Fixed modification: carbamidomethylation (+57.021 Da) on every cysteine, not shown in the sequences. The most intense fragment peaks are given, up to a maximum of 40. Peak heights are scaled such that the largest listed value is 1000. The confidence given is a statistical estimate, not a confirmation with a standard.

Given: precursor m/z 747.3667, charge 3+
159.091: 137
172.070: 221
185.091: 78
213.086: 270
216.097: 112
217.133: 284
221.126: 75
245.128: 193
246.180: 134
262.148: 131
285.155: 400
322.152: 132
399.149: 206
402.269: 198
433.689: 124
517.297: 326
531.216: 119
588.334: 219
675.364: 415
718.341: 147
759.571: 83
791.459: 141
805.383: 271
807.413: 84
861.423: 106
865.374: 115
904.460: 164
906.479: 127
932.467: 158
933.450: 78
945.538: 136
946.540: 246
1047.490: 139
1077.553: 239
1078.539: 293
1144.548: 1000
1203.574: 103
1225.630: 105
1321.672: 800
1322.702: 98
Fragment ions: 246.18: y2 | 402.27: y4 | 517.30: y5 | 588.33: y6 | 675.36: y7 | 861.42: y9 | 932.47: y10 | 1047.49: y11 | 1144.55: y12 | 172.07: b2 | 285.16: b3 | 1078.54: b9-H2O | 185.09: internal-PD-CO | 213.09: internal-PD | 399.15: internal-PDAD | 159.09: imm. W
Hits:
* NGIWYLTFTPDADASAN[Deamidated]GVVK: 99%
Monoisotopic mass: 2239.0797 Da
Precursor error: -0.6 ppm
Explained intensity: 51%
Cleavages seen: 11 of 20
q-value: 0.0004
Source protein: beta-N-acetylhexosaminidase (SAMN05444388_102368, A0A1M5J3F4)
Position in protein: 622-642
Organism: Flavobacterium johnsoniae

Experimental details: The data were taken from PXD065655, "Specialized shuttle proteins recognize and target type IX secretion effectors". The sample derives from Flavobacterium johnsoniae. The sample: strain: CJ1827 (streptomycin-resistant derivative of ATCC 17061); material: cell lysate; medium: Casitone Yeast Extract (CYE); extract: anti-GFP co-immunoprecipitation after DSSO cross-linking. Proteolytic enzyme: trypsin. The measurements were made on Q Exactive Plus. Fragment peaks have been charge-reduced to 1+ wherever their charge could be determined.